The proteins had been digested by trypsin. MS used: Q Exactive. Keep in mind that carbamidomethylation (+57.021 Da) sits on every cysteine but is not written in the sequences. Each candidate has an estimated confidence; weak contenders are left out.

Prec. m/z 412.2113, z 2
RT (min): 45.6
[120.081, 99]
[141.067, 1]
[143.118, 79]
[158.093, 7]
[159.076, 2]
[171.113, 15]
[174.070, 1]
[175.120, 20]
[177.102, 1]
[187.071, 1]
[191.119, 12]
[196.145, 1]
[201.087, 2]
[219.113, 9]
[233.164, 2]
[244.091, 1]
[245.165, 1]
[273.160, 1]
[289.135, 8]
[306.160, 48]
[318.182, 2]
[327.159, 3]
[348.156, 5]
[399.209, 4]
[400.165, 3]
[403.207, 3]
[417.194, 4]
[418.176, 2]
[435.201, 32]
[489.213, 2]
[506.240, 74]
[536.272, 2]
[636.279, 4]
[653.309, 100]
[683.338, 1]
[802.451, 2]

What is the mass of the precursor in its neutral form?
From (m/z − 1.00728) × 2 we get 822.408 Da.

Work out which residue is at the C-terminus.
R, arginine.

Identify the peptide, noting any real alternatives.
GLFAEMR
Confidence: 99%

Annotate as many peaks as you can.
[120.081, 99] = imm. F
[141.067, 1] = ?
[143.118, 79] = a2
[158.093, 7] = y1-NH3
[159.076, 2] = ?
[171.113, 15] = b2
[174.070, 1] = ?
[175.120, 20] = y1
[177.102, 1] = ?
[187.071, 1] = ?
[191.119, 12] = FA-CO internal
[196.145, 1] = ?
[201.087, 2] = AE internal
[219.113, 9] = FA internal
[233.164, 2] = ?
[244.091, 1] = ?
[245.165, 1] = ?
[273.160, 1] = ?
[289.135, 8] = y2-NH3
[306.160, 48] = y2
[318.182, 2] = b3
[327.159, 3] = y5^2
[348.156, 5] = FAE internal
[399.209, 4] = ?
[400.165, 3] = ?
[403.207, 3] = p-H2O^2
[417.194, 4] = y3-H2O
[418.176, 2] = y3-NH3
[435.201, 32] = y3
[489.213, 2] = y4-NH3
[506.240, 74] = y4
[536.272, 2] = ?
[636.279, 4] = y5-NH3
[653.309, 100] = y5
[683.338, 1] = ?
[802.451, 2] = ?
Probable second peptide in the scan: GEGFLTQEVFHSHR [z=4] - b2 187.071, b3 244.091, y3 399.209, y4 536.272, y5 683.338